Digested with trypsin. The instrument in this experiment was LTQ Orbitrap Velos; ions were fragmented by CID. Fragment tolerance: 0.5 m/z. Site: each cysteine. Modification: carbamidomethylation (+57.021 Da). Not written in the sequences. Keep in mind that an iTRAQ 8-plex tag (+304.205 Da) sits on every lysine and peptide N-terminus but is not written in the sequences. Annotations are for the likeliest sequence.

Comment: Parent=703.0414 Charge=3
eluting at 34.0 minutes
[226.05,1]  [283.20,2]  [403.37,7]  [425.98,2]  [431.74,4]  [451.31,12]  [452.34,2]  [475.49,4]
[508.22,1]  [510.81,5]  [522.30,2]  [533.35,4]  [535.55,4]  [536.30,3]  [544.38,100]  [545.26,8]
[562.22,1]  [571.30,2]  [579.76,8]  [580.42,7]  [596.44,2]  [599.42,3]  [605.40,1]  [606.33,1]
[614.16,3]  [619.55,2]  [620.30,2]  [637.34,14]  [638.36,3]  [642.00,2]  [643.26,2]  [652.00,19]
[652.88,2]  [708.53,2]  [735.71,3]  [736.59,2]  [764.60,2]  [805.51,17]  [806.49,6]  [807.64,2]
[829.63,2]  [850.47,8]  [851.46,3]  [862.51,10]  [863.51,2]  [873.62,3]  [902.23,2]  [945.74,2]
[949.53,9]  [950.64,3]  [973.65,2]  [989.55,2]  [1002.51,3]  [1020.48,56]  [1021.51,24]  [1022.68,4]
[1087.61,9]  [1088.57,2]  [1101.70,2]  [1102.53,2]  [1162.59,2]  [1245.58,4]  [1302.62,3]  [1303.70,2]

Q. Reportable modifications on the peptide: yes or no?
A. No, none.

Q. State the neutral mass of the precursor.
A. Neutral mass: 2106.102 Da; formula: (m/z − 1.00728) × 3.

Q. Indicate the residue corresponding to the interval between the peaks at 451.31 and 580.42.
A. The gap amounts to 129.11; the matching residue is glutamate (E) at residue mass 129.04.

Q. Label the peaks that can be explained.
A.
mz,ion
451.31,y(1)
580.42,y(2)
637.34,y(3)
708.53,y(4)
805.51,y(5)
403.37,y(5)(2+)
862.51,y(6)
431.74,y(6)(2+)
1087.61,y(8)
544.38,y(8)(2+)
579.76,y(9)(2+)
606.33,b(3)
850.47,b(5)
949.53,b(6)
1020.48,b(7)
510.81,b(7)(2+)
1245.58,b(9)
1302.62,b(10)
652.00,b(10)(2+)
1002.51,b(7)-H2O
452.34,y(1) iso1
638.36,y(3) iso1
806.49,y(5) iso1
851.46,b(5) iso1
863.51,y(6) iso1
950.64,b(6) iso1
1021.51,b(7) iso1
1088.57,y(8) iso1
1303.70,b(10) iso1

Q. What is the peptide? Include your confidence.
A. EATEDVAPQGPAGEK
Confidence: high, 99%
Other possibilities: none found